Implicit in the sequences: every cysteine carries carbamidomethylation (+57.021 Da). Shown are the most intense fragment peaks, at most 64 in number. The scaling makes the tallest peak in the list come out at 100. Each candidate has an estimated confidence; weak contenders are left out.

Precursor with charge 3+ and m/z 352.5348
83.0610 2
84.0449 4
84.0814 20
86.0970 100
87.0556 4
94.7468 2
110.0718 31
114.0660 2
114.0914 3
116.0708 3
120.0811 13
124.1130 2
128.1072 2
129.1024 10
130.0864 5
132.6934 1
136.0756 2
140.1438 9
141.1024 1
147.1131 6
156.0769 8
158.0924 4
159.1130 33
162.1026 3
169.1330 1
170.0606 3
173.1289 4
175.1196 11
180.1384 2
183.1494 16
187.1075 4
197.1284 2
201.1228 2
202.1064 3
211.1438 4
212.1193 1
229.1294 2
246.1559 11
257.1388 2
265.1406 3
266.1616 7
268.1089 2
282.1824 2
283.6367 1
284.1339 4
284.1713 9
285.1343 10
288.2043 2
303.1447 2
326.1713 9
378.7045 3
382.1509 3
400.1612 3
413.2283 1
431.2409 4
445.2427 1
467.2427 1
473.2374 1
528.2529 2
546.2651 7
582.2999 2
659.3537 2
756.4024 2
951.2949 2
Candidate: ISVPIDFHK
Assignment confidence: 0.99
Chemical formula: C50H78N12O13
Precursor mass error: +1.4 ppm
Cleavages seen: 7 of 8
Species: Mus musculus
Measured neutral mass: 1054.583 Da
Annotation:
86.0970: immonium L/I
159.1130: internal SV-CO
110.0718: immonium H
84.0814: immonium K-NH3
183.1494: internal PI-CO
120.0811: immonium F
129.1024: y1-H2O
285.1343: internal FH
326.1713: internal PID
284.1713: y2
266.1616: y2-H2O
546.2651: y4
147.1131: y1
130.0864: y1-NH3
431.2409: y3
173.1289: a2
211.1438: internal PI
187.1075: internal SV
400.1612: internal DFH
378.7045: y6^2
659.3537: y5
201.1228: b2
756.4024: y6
282.1824: b3-H2O
257.1388: internal FH-CO
197.1284: internal VP
528.2529: y4-H2O
413.2283: y3-H2O
473.2374: internal PIDF
169.1330: internal VP-CO

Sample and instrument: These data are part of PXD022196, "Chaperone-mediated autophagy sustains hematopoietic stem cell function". Sample from Mus musculus. Recorded for this sample: material: LSK cells (Lin- Sca-1+ c-Kit+ hematopoietic stem and progenitor cells); method: GeLC-MS/MS, Q Exactive HF, positive ion mode; fraction: gel band 04. The sample was digested using trypsin.